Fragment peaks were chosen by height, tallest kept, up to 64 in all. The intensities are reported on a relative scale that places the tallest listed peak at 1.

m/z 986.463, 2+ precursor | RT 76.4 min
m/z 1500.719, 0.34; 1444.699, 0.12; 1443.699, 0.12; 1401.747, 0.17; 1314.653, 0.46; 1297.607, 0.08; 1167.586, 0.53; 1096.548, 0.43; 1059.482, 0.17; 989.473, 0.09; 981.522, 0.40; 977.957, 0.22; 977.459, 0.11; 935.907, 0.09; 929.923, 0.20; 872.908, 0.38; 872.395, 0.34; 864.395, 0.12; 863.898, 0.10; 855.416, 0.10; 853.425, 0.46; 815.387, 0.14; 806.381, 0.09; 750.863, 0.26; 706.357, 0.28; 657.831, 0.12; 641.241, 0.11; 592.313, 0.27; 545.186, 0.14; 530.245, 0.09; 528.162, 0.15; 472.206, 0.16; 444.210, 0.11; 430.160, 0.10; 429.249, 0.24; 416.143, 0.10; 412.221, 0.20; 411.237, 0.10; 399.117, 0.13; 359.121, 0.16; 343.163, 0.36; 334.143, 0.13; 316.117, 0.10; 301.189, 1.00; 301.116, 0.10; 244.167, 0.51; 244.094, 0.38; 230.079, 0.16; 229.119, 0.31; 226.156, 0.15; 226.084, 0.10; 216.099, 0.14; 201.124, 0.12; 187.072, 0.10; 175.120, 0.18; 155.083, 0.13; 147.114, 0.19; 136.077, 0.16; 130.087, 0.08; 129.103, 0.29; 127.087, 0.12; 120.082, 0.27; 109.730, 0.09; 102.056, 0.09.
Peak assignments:
147.114 → y1 +K
244.167 → y2 +P
301.189 → y3 +G
429.249 → y4 +Q
592.313 → y5 +Y
706.357 → y6 +N
853.425 → y7 +F
981.522 → y8 +K
1096.548 → y9 +D
1167.586 → y10 +A
1314.653 → y11 +F
657.831 → y11 2+
1443.699 → y12 +E
1500.719 → y13 +G
750.863 → y13 2+
815.387 → y14 2+ +E
929.923 → y16 2+ +DN
229.119 → b2 +ID
343.163 → b3 +N
472.206 → b4 +E
129.103 → y1-H2O
130.087 → y1-NH3
226.156 → y2-H2O
411.237 → y4-H2O
412.221 → y4-NH3
806.381 → y14-H2O 2+
863.898 → y15-NH3 2+
641.241 → b6-NH3
201.124 → a2
444.210 → a4
977.459 → prec-H2O 2+
977.957 → prec-NH3 2+
127.087 → internal GP-CO
155.083 → internal GP
187.072 → internal EG
216.099 → internal NE-CO
226.084 → internal NE-H2O
230.079 → internal DN
244.094 → internal NE
301.116 → internal NEG
316.117 → internal EGE
334.143 → internal GEF
359.121 → internal DNE
416.143 → internal DNEG
430.160 → internal NEGE
102.056 → immonium E
120.082 → immonium F
136.077 → immonium Y
864.395 → y15-NH3 2+ 13C
1444.699 → y12 13C
Match: IDNEGEFADKFNYQGPK
Probability correct: 0.99
PTMs: none | Chemical formula: C88H126N22O30 | Calculated monoisotopic mass: 1970.9010 Da | Bond coverage: 16 of 16 | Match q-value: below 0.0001 | Taxon: Candida albicans | Neutral mass: 1970.911 Da | Residues the ladder does not order: none

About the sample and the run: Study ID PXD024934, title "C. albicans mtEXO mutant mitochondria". The biological source of the sample is Candida albicans. Recorded for this sample: material: isolated mitochondria; extract: FASP trypsin digest. Proteolysis: trypsin. Instrument: LTQ Orbitrap Elite (fragmentation by HCD).